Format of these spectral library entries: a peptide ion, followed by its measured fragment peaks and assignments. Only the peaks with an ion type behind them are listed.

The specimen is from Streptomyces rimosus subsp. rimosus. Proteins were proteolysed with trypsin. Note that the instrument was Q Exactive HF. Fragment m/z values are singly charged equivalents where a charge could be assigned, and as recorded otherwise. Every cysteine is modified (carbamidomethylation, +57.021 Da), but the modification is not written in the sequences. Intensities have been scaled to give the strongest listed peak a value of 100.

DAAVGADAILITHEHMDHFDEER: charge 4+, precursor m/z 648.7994
187.072 77 b2
244.093 21 int. GAD
258.109 60 b3
304.162 13 y2
315.131 27 int. GADA
433.205 12 y3
832.359 34 y6
947.385 13 y7
1078.425 13 y8
1215.488 26 y9
1344.528 20 y10
1582.635 66 y12
1790.788 11 y14-H2O
1808.803 100 y14
1921.888 34 y15
1992.927 17 y16
2107.954 17 y17
2236.009 30 y19
P(correct): 0.99